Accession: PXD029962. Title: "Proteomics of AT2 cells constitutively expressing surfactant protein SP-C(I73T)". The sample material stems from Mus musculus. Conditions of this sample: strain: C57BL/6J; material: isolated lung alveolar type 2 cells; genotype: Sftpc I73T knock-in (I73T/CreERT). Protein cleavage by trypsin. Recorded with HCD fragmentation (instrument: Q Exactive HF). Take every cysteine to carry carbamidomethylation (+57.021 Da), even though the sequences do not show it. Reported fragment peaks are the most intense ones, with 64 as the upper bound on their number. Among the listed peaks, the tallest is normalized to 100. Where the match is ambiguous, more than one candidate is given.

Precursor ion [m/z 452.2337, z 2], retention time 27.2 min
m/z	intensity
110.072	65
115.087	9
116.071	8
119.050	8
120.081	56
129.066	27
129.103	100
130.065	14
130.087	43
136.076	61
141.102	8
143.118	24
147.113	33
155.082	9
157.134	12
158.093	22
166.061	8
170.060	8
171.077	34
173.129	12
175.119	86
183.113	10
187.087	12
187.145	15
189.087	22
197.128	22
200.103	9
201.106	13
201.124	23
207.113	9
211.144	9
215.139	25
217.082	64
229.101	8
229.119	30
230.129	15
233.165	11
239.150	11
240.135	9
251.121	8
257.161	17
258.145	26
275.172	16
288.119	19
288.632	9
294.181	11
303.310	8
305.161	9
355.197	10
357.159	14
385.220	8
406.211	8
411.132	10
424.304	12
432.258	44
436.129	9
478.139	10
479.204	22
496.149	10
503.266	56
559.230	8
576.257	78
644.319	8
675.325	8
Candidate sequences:
1. TDALPMQK (secure)
Modified residues: none
Formula: C38H66N10O13S
Error: -0.3 ppm
Intensity explained: 30%
Bond coverage: 6 of 7
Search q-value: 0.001
Taxon: Mus musculus
Measured neutral mass: 902.453 Da
Order not shown by the fragments: T1-D2
Explained peaks:
147.11 → y1
275.17 → y2
406.21 → y3
503.27 → y4
217.08 → b2
288.12 → b3
129.10 → y1-H2O
130.09 → y1-NH3
257.16 → y2-H2O
258.15 → y2-NH3
189.09 → a2
357.16 → int(PMQ)